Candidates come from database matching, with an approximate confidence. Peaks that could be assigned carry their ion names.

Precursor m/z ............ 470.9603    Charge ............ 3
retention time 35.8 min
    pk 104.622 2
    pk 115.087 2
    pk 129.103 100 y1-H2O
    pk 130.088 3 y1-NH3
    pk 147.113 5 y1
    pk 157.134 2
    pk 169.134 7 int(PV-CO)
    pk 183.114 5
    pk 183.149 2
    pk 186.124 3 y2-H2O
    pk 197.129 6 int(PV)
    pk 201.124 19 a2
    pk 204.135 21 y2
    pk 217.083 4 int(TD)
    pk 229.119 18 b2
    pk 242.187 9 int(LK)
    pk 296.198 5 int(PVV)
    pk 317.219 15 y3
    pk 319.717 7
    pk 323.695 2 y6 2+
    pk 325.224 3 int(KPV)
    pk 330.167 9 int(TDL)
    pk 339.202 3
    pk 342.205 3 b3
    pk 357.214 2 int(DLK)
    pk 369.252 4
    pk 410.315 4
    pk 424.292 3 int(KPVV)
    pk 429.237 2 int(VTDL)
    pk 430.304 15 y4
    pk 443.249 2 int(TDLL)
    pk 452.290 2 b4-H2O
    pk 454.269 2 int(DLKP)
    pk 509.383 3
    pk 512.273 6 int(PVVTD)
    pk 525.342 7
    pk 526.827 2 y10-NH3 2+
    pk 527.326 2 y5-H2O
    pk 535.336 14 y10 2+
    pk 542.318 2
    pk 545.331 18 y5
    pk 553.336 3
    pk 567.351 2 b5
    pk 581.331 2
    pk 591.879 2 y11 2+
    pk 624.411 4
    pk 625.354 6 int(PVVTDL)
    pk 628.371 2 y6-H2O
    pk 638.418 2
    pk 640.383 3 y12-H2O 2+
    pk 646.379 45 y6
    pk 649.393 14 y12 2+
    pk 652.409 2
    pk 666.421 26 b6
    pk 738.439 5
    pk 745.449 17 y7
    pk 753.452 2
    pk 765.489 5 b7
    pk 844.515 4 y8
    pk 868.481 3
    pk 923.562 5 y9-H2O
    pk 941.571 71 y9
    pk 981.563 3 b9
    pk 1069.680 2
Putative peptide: IDLKPVVTDLLGK (0.99)
Modified residues: none; Calculated mass: 1409.8494 Da; Precursor mass error: +6.9 ppm; Cleavages seen: 12 of 12; From protein: Uncharacterized protein (DVU_3330, Q725U5); Location: 30-42; Species: Nitratidesulfovibrio vulgaris; Observed mass: 1409.859 Da

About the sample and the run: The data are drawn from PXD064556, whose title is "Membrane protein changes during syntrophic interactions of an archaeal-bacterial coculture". Organisms in this study: Nitratidesulfovibrio vulgaris str. Hildenborough and Methanococcus maripaludis S2. The peptides come from proteins digested with trypsin. Acquisition details: instrument Orbitrap Exploris 480, fragmentation HCD.